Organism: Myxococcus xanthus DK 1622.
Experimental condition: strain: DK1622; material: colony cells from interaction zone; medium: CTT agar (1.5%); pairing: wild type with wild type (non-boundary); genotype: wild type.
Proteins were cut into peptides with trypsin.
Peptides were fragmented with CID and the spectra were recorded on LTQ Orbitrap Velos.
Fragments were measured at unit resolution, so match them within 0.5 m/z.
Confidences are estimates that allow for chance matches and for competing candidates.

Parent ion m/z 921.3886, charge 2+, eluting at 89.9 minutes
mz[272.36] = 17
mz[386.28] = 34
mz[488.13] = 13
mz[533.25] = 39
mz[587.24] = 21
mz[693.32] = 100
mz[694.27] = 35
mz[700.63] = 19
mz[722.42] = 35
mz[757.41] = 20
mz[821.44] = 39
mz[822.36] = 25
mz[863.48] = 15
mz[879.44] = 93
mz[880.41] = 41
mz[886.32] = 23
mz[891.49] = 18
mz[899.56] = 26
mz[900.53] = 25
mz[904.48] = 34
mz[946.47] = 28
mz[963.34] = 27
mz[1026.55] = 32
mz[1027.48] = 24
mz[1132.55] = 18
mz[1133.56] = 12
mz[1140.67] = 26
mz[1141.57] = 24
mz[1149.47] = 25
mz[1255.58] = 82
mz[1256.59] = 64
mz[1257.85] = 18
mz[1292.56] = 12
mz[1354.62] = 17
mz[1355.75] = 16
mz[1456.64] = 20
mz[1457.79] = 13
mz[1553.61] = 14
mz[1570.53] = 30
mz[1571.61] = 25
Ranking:
#1 ADDDAVDNFWC(+57.02)FNPR [good, 90%]
PTMs: carbamidomethylation on C11; Molecular formula: C80H108N22O27S; Intensity explained: 70%; Backbone bonds with an ion: 9 of 14; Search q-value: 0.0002; Protein match: Knr4/Smi1-like domain-containing protein (MXAN_1627, Q1DBU4); Protein's organism: Myxococcus xanthus; Precursor neutral mass: 1840.763 Da; Stretches of unproven order: A1-A5, P14-R15
Explained peaks:
mz[272.36] = 17 (y_2)
mz[386.28] = 34 (y_3)
mz[488.13] = 13 (b_5)
mz[533.25] = 39 (y_4)
mz[587.24] = 21 (b_6)
mz[693.32] = 100 (y_5)
mz[694.27] = 35 (y_5 M+1)
mz[700.63] = 19 (?)
mz[722.42] = 35 (?)
mz[757.41] = 20 (?)
mz[821.44] = 39 (?)
mz[822.36] = 25 (?)
mz[863.48] = 15 (?)
mz[879.44] = 93 (y_6)
mz[880.41] = 41 (y_6 M+1)
mz[886.32] = 23 (?)
mz[891.49] = 18 (?)
mz[899.56] = 26 (?)
mz[900.53] = 25 (?)
mz[904.48] = 34 (?)
mz[946.47] = 28 (?)
mz[963.34] = 27 (b_9)
mz[1026.55] = 32 (y_7)
mz[1027.48] = 24 (y_7 M+1)
mz[1132.55] = 18 (?)
mz[1133.56] = 12 (?)
mz[1140.67] = 26 (y_8)
mz[1141.57] = 24 (y_8 M+1)
mz[1149.47] = 25 (b_10)
mz[1255.58] = 82 (y_9)
mz[1256.59] = 64 (y_9 M+1)
mz[1257.85] = 18 (?)
mz[1292.56] = 12 (b_11-NH3)
mz[1354.62] = 17 (y_10)
mz[1355.75] = 16 (y_10 M+1)
mz[1456.64] = 20 (b_12)
mz[1457.79] = 13 (b_12 M+1)
mz[1553.61] = 14 (b_13-NH3)
mz[1570.53] = 30 (b_13)
mz[1571.61] = 25 (b_13 M+1)